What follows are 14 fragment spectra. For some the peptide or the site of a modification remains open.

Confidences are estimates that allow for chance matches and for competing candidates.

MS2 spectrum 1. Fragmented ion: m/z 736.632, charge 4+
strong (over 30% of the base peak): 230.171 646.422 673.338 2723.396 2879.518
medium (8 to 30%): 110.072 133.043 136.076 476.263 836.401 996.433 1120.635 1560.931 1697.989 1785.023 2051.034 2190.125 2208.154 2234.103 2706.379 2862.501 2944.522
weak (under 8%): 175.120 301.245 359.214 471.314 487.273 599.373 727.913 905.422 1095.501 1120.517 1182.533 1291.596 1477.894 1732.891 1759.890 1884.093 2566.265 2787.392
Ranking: {"(+229.16)-EQADYC(+57.02)VSHM(+15.99)K(+229.16)PYVDGK(+229.16)GR": "99%"}
Ion assignments: {"y4": 646.422, "b4": 673.338, "tag ion": 230.171, "y12-CH4SO": 1785.023, "y8": 1120.635, "y10-CH4SO": 1560.931, "y11-CH4SO": 1697.989, "b5": 836.401, "imm(H)": 110.072, "imm(Y)": 136.076, "b15-CH4SO": 2234.103, "b6": 996.433, "imm(C(cam))": 133.043, "y1": 175.120, "y9": 1477.894, "b11-CH4SO": 1759.890, "y13-CH4SO": 1884.093, "b1": 359.214, "b8": 1182.533, "b2": 487.273, "b7": 1095.501}

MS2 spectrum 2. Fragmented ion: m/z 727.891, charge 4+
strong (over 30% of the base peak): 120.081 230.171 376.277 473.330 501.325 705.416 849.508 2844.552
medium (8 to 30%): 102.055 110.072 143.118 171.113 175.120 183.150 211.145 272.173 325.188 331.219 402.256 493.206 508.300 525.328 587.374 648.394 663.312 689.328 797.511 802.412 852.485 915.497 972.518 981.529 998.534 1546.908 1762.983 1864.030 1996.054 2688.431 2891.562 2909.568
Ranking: {"(+229.16)-TAVFGFETSEAK(+229.16)GPDGM(+15.99)ALPRPR": "99%"}
Ion assignments: {"a3": 473.330, "tag ion": 230.171, "imm(F)": 120.081, "b5": 705.416, "y8-CH4SO": 849.508, "b3": 501.325, "int LP-CO": 183.150, "b2": 402.256, "y4": 525.328, "imm(E)": 102.055, "int LP": 211.145, "y16-CH4SO": 1864.030, "b15++": 998.534, "b15": 1996.054, "b6": 852.485, "b4": 648.394, "y1": 175.120, "int AV-CO": 143.118, "b7": 981.529, "b1": 331.219, "int AV": 171.113, "y15-CH4SO": 1762.983, "y4-NH3": 508.300, "y13-CH4SO": 1546.908, "y2": 272.173}

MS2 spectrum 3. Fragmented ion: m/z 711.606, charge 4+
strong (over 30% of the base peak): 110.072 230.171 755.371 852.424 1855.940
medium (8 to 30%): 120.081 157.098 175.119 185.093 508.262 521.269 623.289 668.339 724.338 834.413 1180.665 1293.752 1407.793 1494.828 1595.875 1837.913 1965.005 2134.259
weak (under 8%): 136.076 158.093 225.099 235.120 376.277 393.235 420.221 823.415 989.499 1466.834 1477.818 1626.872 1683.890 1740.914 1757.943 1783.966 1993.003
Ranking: {"(+229.16)-YDDTVK(+229.16)INSMGGDHPSFTSGTR": "99%"}
Ion assignments: {"imm(H)": 110.072, "y8": 852.424, "tag ion": 230.171, "y7": 755.371, "b6": 1180.665, "b3": 623.289, "y6": 668.339, "y1": 175.119, "b8": 1407.793, "b9": 1494.828, "y5": 521.269, "b7": 1293.752, "b2": 508.262, "int PS-CO": 157.098, "b13-NH3": 1837.913, "int PS": 185.093, "y8-H2O": 834.413, "imm(F)": 120.081, "b4": 724.338, "y4": 420.221, "a9": 1466.834, "y1-NH3": 158.093, "b1": 393.235, "imm(Y)": 136.076, "int HP": 235.120}

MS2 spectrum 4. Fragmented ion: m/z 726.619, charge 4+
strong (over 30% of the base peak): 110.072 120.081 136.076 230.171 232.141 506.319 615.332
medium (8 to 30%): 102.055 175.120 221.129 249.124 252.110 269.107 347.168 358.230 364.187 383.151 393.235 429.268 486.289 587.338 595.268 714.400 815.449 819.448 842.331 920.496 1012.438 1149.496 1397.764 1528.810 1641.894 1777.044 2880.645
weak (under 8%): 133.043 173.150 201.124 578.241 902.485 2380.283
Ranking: {"(+229.16)-YLPTDTLLNHMLIHGLSC(+57.02)PYC(+57.02)R": "99%"}
Ion assignments: {"imm(H)": 110.072, "tag ion": 230.171, "b2": 506.319, "imm(Y)": 136.076, "b1": 393.235, "b5": 819.448, "y8": 1012.438, "y1": 175.120, "y4": 595.268, "y9": 1149.496, "b6": 920.496, "y6": 842.331, "int NH": 252.110, "b10": 1397.764, "b12": 1641.894, "int NHM": 383.151, "b11": 1528.810, "int HM": 269.107, "int LS": 201.124, "y4-NH3": 578.241, "b6-H2O": 902.485, "imm(C(cam))": 133.043}

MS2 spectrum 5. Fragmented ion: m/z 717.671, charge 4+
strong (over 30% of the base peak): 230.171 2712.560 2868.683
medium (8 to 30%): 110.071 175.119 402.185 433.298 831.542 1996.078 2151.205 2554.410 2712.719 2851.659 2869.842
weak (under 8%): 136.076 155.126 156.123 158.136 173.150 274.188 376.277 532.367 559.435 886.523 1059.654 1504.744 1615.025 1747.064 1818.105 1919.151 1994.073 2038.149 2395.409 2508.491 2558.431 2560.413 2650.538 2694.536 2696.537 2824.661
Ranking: {"(+229.16)-K(+229.16)MPFTEK(+229.16)IM(+15.99)ATPEQVGK(+229.16)": "50%", "(+229.16)-K(+229.16)M(+15.99)PFTEK(+229.16)IMATPEQVGK(+229.16)": "40%"}
Ion assignments (best match): {"tag ion": 230.171, "y2": 433.298, "y1": 376.277, "y6": 886.523, "y3": 532.367, "a1": 559.435}

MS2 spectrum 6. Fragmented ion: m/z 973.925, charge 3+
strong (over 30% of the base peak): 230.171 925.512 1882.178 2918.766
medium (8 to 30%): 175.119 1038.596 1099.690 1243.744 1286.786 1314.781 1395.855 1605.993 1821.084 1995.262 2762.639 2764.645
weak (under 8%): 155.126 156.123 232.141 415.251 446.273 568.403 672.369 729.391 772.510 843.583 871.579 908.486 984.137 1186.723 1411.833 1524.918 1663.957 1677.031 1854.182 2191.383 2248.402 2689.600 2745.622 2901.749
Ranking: {"(+229.16)-GQK(+229.16)VLDSGAPIK(+229.16)IPVGPETLGR": "99%"}
Ion assignments: {"y9": 925.512, "tag ion": 230.171, "b12": 1882.178, "b6": 1099.690, "y13": 1605.993, "b9": 1314.781, "b13": 1995.262, "y16": 1821.084, "b8": 1243.744, "a9": 1286.786, "y11": 1395.855, "y1": 175.119, "y10": 1038.596, "y7": 729.391, "y4": 446.273, "a12": 1854.182, "b4": 871.579, "b15": 2191.383, "b3": 772.510, "b11": 1524.918, "b7": 1186.723, "int PIK(+229.16)": 568.403, "a4": 843.583, "y6": 672.369, "y9-NH3": 908.486, "b10": 1411.833, "y2": 232.141, "b16": 2248.402, "y14": 1677.031, "b2": 415.251}

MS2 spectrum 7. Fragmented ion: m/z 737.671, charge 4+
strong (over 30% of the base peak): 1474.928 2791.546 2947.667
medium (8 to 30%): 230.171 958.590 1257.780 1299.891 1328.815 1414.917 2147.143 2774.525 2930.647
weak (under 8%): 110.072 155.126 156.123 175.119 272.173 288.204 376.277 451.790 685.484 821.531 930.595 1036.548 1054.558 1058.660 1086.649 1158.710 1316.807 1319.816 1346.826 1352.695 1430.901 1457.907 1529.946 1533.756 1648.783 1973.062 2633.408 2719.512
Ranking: {"(+229.16)-YK(+229.16)AHQC(+57.02)GDDDK(+229.16)TRPLVK(+229.16)": "90%"}
Ion assignments: {"precursor": 2947.667, "tag ion": 230.171, "y7": 1299.891, "b4": 958.590, "y8": 1414.917, "a4": 930.595, "y9": 1529.946, "b5": 1086.649, "y4": 685.484, "a5": 1058.660, "y1": 376.277, "y13-NH3": 1973.062, "b3": 821.531, "b10": 1648.783, "b9": 1533.756, "imm(H)": 110.072}

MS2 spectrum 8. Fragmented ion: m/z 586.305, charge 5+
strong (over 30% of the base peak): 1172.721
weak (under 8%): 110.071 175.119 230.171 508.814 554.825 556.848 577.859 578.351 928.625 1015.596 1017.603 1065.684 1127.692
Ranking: {"(+229.16)-K(+229.16)VIEHC(+57.02)SNFK(+229.16)EENM(+15.99)DTSR": "60%", "anything else": "40%"}
Ion assignments: {"b4": 928.625, "y1": 175.119, "tag ion": 230.171, "b5": 1065.684, "imm(H)": 110.071}

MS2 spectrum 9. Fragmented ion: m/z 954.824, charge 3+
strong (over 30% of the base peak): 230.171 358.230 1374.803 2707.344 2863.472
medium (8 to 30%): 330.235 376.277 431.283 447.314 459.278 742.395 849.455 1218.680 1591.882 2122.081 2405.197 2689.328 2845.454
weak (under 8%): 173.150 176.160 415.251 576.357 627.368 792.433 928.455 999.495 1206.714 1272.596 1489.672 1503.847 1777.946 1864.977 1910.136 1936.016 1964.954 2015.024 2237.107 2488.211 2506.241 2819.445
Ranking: {"(+229.16)-QTPADGEASGESEPAK(+229.16)GSEEAK(+229.16)": "99%"}
Ion assignments: {"y9": 1374.803, "tag ion": 230.171, "b1": 358.230, "b2": 459.278, "b5": 742.395, "y6": 849.455, "y2": 447.314, "a1": 330.235, "y1": 376.277, "a2": 431.283, "y7": 1206.714, "b7": 928.455, "y3": 576.357, "b8": 999.495, "b4": 627.368, "b11": 1272.596, "y5": 792.433, "y21-NH3": 2488.211, "y10": 1503.847}

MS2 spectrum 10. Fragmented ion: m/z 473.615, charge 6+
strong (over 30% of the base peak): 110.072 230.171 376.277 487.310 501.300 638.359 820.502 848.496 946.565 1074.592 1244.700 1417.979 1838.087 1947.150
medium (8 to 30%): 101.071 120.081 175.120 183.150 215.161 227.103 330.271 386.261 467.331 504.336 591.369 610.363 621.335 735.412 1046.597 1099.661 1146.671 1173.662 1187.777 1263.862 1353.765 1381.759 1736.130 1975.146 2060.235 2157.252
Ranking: {"(+229.16)-RDHPLPEVAHVK(+229.16)HLSASQK(+229.16)": "99%"}
Ion assignments: {"y1": 376.277, "tag ion": 230.171, "imm(H)": 110.072, "y13++": 946.565, "a5": 820.502, "b5": 848.496, "b9": 1244.700, "b7": 1074.592, "a13": 1947.150, "b3": 638.359, "b2": 501.300, "y2-NH3": 487.310, "b12": 1838.087, "b8": 1173.662, "b10": 1381.759, "b13": 1975.146, "b4": 735.412, "b15-H2O": 2157.252, "y2": 504.336, "int PE": 227.103, "b3-NH3": 621.335, "a7": 1046.597, "a10": 1353.765, "imm(Q)": 101.071, "y3": 591.369, "a3": 610.363}

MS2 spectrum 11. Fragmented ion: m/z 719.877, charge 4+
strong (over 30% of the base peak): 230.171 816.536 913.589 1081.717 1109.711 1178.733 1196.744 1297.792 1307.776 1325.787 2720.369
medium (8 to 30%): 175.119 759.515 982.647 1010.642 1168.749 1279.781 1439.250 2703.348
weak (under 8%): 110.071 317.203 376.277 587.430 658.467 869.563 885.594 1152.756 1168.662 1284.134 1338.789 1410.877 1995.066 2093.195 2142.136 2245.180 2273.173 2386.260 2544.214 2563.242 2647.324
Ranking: {"(+229.16)-SMNESMK(+229.16)NQK(+229.16)EFMLMNAR": "65%", "(+229.16)-EGGTGRAGGAGSSGSAQPRPPAAPRGPSR via the M+1 peak": "10%", "anything else": "25%"}
Ion assignments (best match): {"tag ion": 230.171, "y1": 175.119, "b13": 2273.173, "b12": 2142.136, "b11": 1995.066, "b14": 2386.260, "a13": 2245.180, "b1": 317.203}

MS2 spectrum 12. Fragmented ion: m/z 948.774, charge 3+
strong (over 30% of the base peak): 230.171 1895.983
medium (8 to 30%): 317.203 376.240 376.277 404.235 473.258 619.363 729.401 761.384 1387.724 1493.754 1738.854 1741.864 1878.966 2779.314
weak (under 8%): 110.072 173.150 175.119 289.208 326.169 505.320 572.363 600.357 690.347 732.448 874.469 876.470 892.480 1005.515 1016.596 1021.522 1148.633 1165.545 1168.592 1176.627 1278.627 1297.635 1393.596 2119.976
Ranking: {"(+229.16)-AGDWK(+229.16)C(+57.02)PNPTC(+57.02)ENM(+15.99)NFSWR": "90%"}
Ion assignments: {"tag ion": 230.171, "b8": 1387.724, "b3": 473.258, "a6": 1148.633, "b6": 1176.627, "y1": 175.119, "y11-CH4SO": 1393.596, "b5": 1016.596}

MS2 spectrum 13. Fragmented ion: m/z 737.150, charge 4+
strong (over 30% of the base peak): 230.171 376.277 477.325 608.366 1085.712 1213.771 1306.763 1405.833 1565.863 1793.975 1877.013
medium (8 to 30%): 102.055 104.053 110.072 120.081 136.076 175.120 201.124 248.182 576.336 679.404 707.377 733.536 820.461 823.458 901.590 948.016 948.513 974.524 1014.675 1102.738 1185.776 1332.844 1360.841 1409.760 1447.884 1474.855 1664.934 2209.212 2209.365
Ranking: {"(+229.16)-FAQMLEK(+229.16)VC(+57.02)VETVESGAMTK(+229.16)": "99%"}
Ion assignments: {"tag ion": 230.171, "y2": 477.325, "b7": 1306.763, "y1": 376.277, "b9": 1565.863, "b8": 1405.833, "b11": 1793.975, "b12-H2O": 1877.013, "y3": 608.366, "imm(F)": 120.081, "b4": 707.377, "b3": 576.336, "b10": 1664.934, "imm(M)": 104.053, "b12++ iso1": 948.513, "y6": 823.458, "b12++": 948.016, "y4": 679.404, "imm(E)": 102.055, "int TV": 201.124, "b5": 820.461}

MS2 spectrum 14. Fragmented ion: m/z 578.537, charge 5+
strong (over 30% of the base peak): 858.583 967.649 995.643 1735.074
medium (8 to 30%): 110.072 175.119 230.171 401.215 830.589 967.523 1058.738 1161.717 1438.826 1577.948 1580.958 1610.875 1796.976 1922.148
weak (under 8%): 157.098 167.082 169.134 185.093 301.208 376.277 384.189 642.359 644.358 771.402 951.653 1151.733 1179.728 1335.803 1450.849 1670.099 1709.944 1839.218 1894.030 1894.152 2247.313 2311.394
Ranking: {"(+229.16)-ALSK(+229.16)HPSVGDNK(+229.16)PVELQPER": "99%"}
Ion assignments: {"b5": 995.643, "a5": 967.649, "b4": 858.583, "tag ion": 230.171, "b12": 1922.148, "y12": 1610.875, "imm(H)": 110.072, "b7-H2O": 1161.717, "y8": 967.523, "y1": 175.119, "y3": 401.215, "a4": 830.589, "y10": 1438.826, "y14": 1796.976, "y13": 1709.944, "b7": 1179.728, "y5": 642.359, "int PS": 185.093, "int VG": 157.098, "b1": 301.208, "a12": 1894.152, "y6": 771.402, "y3-NH3": 384.189, "b15": 2247.313, "b10": 1450.849, "int PS-H2O": 167.082, "a7": 1151.733, "y15": 1894.030, "int GDNK(+229.16)": 644.358}

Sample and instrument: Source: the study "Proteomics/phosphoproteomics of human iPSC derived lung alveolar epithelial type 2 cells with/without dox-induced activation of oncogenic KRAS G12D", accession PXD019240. Sample: Homo sapiens. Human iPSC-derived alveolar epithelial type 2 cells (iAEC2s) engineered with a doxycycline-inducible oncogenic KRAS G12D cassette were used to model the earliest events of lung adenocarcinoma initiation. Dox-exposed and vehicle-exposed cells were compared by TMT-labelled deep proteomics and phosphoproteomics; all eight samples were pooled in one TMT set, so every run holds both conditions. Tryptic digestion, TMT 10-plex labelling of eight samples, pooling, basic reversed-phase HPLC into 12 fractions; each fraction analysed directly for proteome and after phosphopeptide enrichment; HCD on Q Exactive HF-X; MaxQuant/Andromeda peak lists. Proteins were digested with trypsin. Spectra from Q Exactive HF-X. Fragment m/z values are singly charged equivalents where a charge could be assigned, and as recorded otherwise.